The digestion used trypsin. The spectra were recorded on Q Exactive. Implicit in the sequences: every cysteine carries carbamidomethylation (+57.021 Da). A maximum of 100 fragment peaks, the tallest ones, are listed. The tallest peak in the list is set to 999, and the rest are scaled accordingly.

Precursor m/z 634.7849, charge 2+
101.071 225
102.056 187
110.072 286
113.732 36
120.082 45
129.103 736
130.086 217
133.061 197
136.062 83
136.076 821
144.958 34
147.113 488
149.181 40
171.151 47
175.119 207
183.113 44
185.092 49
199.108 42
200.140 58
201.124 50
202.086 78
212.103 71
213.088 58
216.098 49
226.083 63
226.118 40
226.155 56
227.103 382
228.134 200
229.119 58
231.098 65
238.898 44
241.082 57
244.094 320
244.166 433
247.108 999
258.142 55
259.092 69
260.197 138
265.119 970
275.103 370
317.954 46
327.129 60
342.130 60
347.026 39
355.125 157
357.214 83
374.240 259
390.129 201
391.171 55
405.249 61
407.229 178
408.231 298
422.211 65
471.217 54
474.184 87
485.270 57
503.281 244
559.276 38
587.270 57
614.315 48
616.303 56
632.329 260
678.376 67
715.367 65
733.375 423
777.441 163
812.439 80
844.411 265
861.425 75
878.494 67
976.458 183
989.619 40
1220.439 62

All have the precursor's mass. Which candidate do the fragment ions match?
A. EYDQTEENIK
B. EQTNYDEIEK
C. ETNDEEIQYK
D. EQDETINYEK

A: EYDQTEENIK. Matched b and y ions: 8 for A, 1 for B, 2 for C and 1 for D.

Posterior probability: 99%
Fragment annotation: 101.071 Imm-Q, 102.056 a1+, 129.103 y1-H2O+, 130.086 y1-NH3+, 136.076 Imm-Y, 147.113 y1+, 200.140 internal NI-CO, 213.088 internal TE-H2O, 216.098 internal DQ-CO, 228.134 internal NI, 231.098 internal TE, 241.082 internal EE-H2O, 244.094 internal DQ, 259.092 internal EE, 260.197 y2+, 265.119 a2+, 275.103 b2-H2O+, 357.214 y3-NH3+, 374.240 y3+, 390.129 b3-H2O+, 422.211 y7-H2O++, 474.184 internal DQTE, 485.270 y4-H2O+, 503.281 y4+, 614.315 y5-H2O+, 632.329 y5+, 715.367 y6-H2O+, 733.375 y6+, 844.411 y7-NH3+, 861.425 y7+, 976.458 y8+